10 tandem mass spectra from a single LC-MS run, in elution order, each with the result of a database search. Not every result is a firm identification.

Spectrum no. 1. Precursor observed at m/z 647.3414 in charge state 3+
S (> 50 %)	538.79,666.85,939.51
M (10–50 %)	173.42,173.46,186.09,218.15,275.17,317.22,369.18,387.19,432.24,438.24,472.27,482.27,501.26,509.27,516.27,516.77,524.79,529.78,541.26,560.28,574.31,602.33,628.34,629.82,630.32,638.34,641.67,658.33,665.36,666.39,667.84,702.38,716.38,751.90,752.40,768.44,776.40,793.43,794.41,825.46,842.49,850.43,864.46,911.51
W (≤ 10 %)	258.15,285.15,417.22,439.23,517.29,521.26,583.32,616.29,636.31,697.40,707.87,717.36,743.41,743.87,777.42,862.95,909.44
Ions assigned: none
Leading candidate: no confident match

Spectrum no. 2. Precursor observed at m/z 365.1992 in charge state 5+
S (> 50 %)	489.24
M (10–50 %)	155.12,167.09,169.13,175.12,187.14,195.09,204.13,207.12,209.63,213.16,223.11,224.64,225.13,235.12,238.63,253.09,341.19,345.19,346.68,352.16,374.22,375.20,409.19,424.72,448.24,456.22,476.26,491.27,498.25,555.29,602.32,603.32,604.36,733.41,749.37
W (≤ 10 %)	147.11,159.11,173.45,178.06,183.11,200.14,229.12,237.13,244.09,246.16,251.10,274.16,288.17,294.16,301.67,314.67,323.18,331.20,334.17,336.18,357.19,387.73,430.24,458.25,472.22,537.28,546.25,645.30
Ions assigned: 345.19 is b6^2+, 341.19 is y3, 476.26 is b4, 204.13 is y2, 225.13 is b2-NH3, 555.29 is y5, 456.22 is y4, 409.19 is int(GHVD), 749.37 is y7, 352.16 is int(HVD), 238.63 is b4^2+, 346.68 is y6^2+, 147.11 is y1, 288.17 is b5^2+, 458.25 is b4-H2O, 336.18 is b6-H2O^2+, 430.24 is b8^2+, 323.18 is y3-H2O, 294.16 is int(GHV), 537.28 is y5-H2O
Leading candidate: [Delta:H(2)C(2)]-SKPHVNIGTIGHVDHGK
Probability correct: 0.80
Competing matches: something unlisted (prob. 0.20)

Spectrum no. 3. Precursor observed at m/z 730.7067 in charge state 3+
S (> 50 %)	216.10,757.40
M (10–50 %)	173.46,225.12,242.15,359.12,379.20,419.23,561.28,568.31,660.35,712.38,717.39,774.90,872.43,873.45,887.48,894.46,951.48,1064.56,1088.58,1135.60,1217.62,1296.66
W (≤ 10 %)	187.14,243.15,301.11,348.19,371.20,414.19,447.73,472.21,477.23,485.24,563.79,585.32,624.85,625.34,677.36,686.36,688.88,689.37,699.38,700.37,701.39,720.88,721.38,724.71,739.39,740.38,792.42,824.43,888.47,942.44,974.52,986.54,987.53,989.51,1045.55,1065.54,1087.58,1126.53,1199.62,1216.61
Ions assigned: 757.40 is y8, 216.10 is int(GAS), 951.48 is y10, 1135.60 is y12, 561.28 is y6, 717.39 is y16^2+, 568.31 is y12^2+, 1064.56 is y11, 894.46 is y9, 242.15 is int(GAI), 379.20 is y8^2+, 1296.66 is b13, 660.35 is y7, 624.85 is y13^2+, 942.44 is b9, 739.39 is y8-H2O, 563.79 is b11^2+, 688.88 is y15^2+, 724.71 is precursor-H2O^3+, 447.73 is y9^2+
Leading candidate: [Carbamyl]-ERTNVNGGAIALGHPVGASGNR
Probability correct: 0.30
Competing matches: something unlisted (prob. 0.70)

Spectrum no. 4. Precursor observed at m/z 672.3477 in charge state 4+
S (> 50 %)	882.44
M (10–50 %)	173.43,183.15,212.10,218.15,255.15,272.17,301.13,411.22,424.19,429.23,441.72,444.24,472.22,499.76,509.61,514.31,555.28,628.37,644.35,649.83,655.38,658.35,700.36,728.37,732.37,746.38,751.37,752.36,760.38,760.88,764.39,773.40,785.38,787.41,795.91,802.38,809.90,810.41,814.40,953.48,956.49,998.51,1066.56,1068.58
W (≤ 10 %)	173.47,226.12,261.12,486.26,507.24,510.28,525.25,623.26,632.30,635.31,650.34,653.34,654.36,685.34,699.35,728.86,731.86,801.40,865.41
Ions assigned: 882.44 is y7, 1066.56 is y9, 658.35 is b13^2+, 953.48 is y8, 760.88 is b15^2+ isotope, 760.38 is b15^2+, 441.72 is y7^2+, 411.22 is y3, 785.38 is y6, 732.37 is b14^2+ isotope, 998.51 is b20-H2O^2+, 751.37 is b15-H2O^2+, 472.22 is int(PNPY), 649.83 is b13-NH3^2+, 424.19 is int(PYY), 653.34 is y5-H2O, 801.40 is b16-NH3^2+, 865.41 is y7-NH3, 685.34 is y12^2+, 731.86 is b14^2+
Leading candidate: KISEKETGLNTGGM[Oxidation]GVIAPNPYYTK selected as M+2
Probability correct: 0.90

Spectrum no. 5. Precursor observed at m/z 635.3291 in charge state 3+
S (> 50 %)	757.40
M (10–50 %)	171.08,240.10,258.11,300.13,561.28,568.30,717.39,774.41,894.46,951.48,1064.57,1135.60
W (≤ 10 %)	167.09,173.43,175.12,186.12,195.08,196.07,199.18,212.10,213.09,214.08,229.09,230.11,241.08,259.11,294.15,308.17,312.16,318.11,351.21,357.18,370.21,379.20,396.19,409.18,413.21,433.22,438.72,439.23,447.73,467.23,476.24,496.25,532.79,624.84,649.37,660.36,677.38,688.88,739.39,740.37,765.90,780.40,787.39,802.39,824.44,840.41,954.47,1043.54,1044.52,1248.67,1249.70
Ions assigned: 757.40 is y8, 258.11 is b2, 951.48 is y10, 240.10 is b2-H2O, 1135.60 is y12, 1064.57 is y11, 894.46 is y9, 561.28 is y6, 300.13 is int(NGGA), 717.39 is y16^2+, 568.30 is y12^2+, 774.41 is y17^2+, 660.36 is y7, 241.08 is b2-NH3, 379.20 is y8^2+, 229.09 is int(NGG), 624.84 is y13^2+, 467.23 is y10-H2O^2+, 532.79 is y11^2+, 447.73 is y9^2+, 357.18 is b3, 688.88 is y15^2+, 175.12 is y1, 433.22 is y4, 740.37 is y8-NH3, 765.90 is y17-NH3^2+, 1248.67 is y13, 230.11 is a2, 476.24 is y10^2+, 308.17 is int(LGH), 739.39 is y8-H2O, 438.72 is y9-H2O^2+, 840.41 is b9
Leading candidate: [Acetyl]-TNVNGGAIALGHPVGASGNR
Probability correct: 0.85
Competing matches: something unlisted (prob. 0.15)

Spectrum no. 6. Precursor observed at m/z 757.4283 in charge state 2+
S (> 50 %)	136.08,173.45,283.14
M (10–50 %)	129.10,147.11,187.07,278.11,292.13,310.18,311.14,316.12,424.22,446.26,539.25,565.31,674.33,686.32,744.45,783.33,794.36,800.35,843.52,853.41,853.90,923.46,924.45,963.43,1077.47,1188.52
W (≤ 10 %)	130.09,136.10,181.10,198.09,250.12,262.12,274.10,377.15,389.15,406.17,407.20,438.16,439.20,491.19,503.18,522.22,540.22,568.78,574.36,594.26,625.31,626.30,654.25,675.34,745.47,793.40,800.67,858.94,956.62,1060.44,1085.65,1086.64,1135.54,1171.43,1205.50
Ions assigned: 129.10 is y1-H2O, 446.26 is y4, 316.12 is b3, 843.52 is y8, 147.11 is y1, 744.45 is y7, 187.07 is b2, 956.62 is y9, 130.09 is y1-NH3, 1085.65 is y10, 574.36 is y5, 540.22 is b5-H2O
Leading candidate: GEEIEIVGIKPTTK
Probability correct: 0.90

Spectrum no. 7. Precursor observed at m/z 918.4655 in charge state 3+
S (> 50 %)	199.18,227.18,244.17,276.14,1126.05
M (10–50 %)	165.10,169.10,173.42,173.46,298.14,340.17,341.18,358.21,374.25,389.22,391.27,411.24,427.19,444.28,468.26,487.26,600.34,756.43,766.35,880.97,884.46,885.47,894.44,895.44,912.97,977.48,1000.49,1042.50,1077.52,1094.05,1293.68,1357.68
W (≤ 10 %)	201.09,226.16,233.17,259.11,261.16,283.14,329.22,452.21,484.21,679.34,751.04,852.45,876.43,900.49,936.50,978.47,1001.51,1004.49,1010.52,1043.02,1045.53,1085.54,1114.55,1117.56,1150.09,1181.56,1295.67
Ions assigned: 227.18 is b2, 199.18 is a2, 244.17 is y2, 276.14 is int(FQ), 1126.05 is y22^2+, 1094.05 is y22-CH4SO^2+, 1293.68 is y12-CH4SO, 1357.68 is y12, 358.21 is y3, 885.47 is y8, 912.97 is y18^2+, 298.14 is int(PAE), 600.34 is y5, 884.46 is y17^2+, 374.25 is b3, 341.18 is y3-NH3, 1000.49 is y9, 411.24 is int(PGGAK), 977.48 is y19^2+, 756.43 is y7, 487.26 is y4, 169.10 is int(PA), 389.22 is int(LFQ), 1077.52 is y21^2+, 226.16 is y2-H2O, 201.09 is int(AE), 283.14 is int(PGGA), 852.45 is y17-CH4SO^2+, 484.21 is int(PAEEG), 1045.53 is y21-CH4SO^2+, 679.34 is y12^2+, 261.16 is int(LF), 1181.56 is y23-NH3^2+, 233.17 is int(LF-CO)
Leading candidate: LLFQPAEEGPGGAKPM[Oxidation]IDEGVLENPK selected as M+1
Probability correct: 0.85
Competing matches: LLFQ[Deamidated]PAEEGPGGAKPM[Oxidation]IDEGVLENPK (prob. 0.15)

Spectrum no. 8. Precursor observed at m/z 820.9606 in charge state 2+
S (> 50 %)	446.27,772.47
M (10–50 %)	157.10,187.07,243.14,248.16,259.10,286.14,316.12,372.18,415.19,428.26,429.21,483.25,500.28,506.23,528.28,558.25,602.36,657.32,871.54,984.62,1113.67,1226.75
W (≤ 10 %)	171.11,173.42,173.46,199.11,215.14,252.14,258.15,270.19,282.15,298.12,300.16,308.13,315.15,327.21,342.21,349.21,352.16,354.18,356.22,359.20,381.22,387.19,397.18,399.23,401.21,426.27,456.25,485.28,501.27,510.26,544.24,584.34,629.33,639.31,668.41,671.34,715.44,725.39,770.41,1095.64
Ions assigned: 446.27 is y4, 772.47 is y7, 871.54 is y8, 602.36 is y5, 316.12 is int(GEE), 415.19 is b4, 1113.67 is y10, 984.62 is y9, 286.14 is b3, 187.07 is int(GE), 428.26 is y4-H2O, 243.14 is int(EI), 657.32 is b6, 259.10 is int(EE), 500.28 is a5, 157.10 is b2, 372.18 is int(EEI), 248.16 is y2, 1226.75 is y11, 528.28 is b5, 327.21 is int(GIK[Formyl]), 397.18 is b4-H2O, 715.44 is y6, 399.23 is int(EIVG), 770.41 is b7, 387.19 is a4, 215.14 is int(EI-CO), 282.15 is int(PTT-H2O), 270.19 is int(IK[Formyl]), 356.22 is int(IEI), 171.11 is int(GI), 510.26 is b5-H2O, 258.15 is a3, 342.21 is int(EIV), 456.25 is int(K[Formyl]PTT), 199.11 is int(PT), 349.21 is y3, 639.31 is b6-H2O, 300.16 is int(PTT)
Leading candidate: VGEEIEIVGIK[Formyl]PTTK
Probability correct: 0.90

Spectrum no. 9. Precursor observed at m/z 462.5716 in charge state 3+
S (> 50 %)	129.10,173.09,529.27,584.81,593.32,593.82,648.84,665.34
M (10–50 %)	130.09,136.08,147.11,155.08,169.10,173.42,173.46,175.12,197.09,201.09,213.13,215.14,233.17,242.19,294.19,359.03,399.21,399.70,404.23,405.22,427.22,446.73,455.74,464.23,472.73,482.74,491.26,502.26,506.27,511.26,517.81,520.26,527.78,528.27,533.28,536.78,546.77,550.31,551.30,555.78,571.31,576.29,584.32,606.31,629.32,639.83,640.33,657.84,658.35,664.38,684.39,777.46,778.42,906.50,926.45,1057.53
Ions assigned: 129.10 is y1-H2O, 584.81 is y9-NH3^2+, 173.09 is a2, 593.32 is y9^2+, 648.84 is y10-H2O^2+, 584.32 is y9-H2O^2+, 213.13 is b4-NH3^2+, 201.09 is b2, 528.27 is y8-NH3^2+, 536.78 is y8^2+, 399.70 is y6-NH3^2+, 658.35 is y10^2+ isotope, 472.73 is y7^2+, 147.11 is y1, 399.21 is y6-H2O^2+, 657.84 is y10^2+, 527.78 is y8-H2O^2+, 294.19 is y2, 405.22 is y3-NH3, 130.09 is y1-NH3, 684.39 is b6, 482.74 is b8^2+, 571.31 is b5, 926.45 is y7-H2O, 546.77 is b9^2+
Leading candidate: AEIKELLEQFK + a calcium ion in place of two protons (+37.947 Da) (site open)
Probability correct: 0.90

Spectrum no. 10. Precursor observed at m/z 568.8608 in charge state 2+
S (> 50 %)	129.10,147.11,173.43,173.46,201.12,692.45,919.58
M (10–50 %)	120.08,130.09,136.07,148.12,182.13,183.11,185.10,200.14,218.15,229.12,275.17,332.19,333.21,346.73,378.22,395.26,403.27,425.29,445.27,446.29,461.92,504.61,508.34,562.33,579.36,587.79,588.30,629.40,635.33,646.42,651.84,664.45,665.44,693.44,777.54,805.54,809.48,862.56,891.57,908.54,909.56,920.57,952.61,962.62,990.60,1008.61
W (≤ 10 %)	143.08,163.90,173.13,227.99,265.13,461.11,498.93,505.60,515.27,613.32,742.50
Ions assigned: 201.12 is y2-NH3, 147.11 is y1, 692.45 is b6, 129.10 is y1-H2O, 919.58 is b9, 185.10 is b1, 332.19 is y4, 579.36 is b5, 962.62 is a10, 445.27 is y5, 218.15 is y2, 130.09 is y1-NH3, 990.60 is b10, 664.45 is a6, 952.61 is y10, 275.17 is y3, 777.54 is a7, 805.54 is b7, 200.14 is y2-H2O, 862.56 is b8, 629.40 is y7, 378.22 is b3-NH3, 346.73 is b6^2+, 562.33 is b5-NH3, 403.27 is b7^2+, 148.12 is y1 isotope, 265.13 is b2-NH3, 742.50 is y8
Leading candidate: [Formyl]-RPLIAILGGAK
Probability correct: 0.90

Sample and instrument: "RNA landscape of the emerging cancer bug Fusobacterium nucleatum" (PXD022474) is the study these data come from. Species of origin: Fusobacterium nucleatum subsp. nucleatum ATCC 23726. Proteins alkylated, acetone precipitated and trypsin digested; peptides desalted and analysed by nano LC-MS/MS on an Orbitrap Fusion with PicoView ion source. Sample details: strain: ATCC 23726. Enzymatic digestion was performed using trypsin. Instrument: Orbitrap Fusion, HCD.